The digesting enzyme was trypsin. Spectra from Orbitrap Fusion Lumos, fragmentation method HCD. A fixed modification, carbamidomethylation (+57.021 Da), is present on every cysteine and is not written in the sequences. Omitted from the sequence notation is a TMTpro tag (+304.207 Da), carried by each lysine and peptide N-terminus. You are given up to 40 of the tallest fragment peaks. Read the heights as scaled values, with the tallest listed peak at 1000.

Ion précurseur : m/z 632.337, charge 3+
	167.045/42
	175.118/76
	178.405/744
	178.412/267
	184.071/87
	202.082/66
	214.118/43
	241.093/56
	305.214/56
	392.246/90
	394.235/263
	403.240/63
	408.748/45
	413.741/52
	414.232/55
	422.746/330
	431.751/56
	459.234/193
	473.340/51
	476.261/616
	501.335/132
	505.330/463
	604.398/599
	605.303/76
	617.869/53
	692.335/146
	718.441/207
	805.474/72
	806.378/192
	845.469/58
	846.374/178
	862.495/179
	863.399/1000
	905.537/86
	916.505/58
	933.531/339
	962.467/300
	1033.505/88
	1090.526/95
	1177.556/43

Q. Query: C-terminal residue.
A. Arginine, written R.

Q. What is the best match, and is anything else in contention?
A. SLVNSGAVGNSEPGFR
Chance of being right: 99%

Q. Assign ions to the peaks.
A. y1+ 175.118, internal NS-H2O 184.071, internal NS 202.082, internal VN 214.118, intact tag 305.214, b1+ 392.246, internal LVNS 414.232, y4-NH3+ 459.234, y4+ 476.261, b2+ 505.330, b3+ 604.398, y5+ 605.303, y6+ 692.335, b4+ 718.441, b5+ 805.474, y7+ 806.378, b6-NH3+ 845.469, y8-NH3+ 846.374, b6+ 862.495, y8+ 863.399, a7+ 905.537, b7-NH3+ 916.505, b7+ 933.531, y9+ 962.467, y10+ 1033.505, y11+ 1090.526, y12+ 1177.556